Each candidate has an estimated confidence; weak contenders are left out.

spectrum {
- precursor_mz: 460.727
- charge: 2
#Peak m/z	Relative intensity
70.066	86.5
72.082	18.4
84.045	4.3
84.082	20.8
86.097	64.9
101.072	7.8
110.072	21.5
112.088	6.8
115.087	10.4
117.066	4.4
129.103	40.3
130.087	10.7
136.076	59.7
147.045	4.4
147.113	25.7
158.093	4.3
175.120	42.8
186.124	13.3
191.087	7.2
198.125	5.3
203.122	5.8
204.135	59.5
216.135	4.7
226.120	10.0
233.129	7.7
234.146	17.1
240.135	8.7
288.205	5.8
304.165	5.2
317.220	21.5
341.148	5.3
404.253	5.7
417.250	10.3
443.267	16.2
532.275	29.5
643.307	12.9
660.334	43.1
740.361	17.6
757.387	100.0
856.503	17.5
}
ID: YPQDIER
Confidence: 0.99
PTMs: none
Elemental formula: C40H61N11O14
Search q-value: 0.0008
Protein's organism: Streptomyces rimosus
Matched peaks: y6+ (757.39) | Imm-P (70.07) | Imm-L/I (86.10) | Imm-Y (136.08) | y5+ (660.33) | y1+ (175.12) | y4+ (532.28) | y6-NH3+ (740.36) | y5-NH3+ (643.31) | y3+ (417.25) | int PQ (226.12) | Imm-Q (101.07) | a2+ (233.13) | Imm-R-NH3 (112.09) | int PQ-CO (198.13) | int PQD (341.15) | y2+ (304.17) | y1-NH3+ (158.09) | Imm-E-H2O (84.05)

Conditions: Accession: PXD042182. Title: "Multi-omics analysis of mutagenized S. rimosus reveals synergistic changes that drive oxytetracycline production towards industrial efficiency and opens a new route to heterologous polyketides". Organism of origin: Streptomyces rimosus subsp. rimosus. Sample details: material: cells. enzyme=trypsin. Which instrument? Q Exactive HF. Charge deconvolution was applied to those fragments whose charge was readable.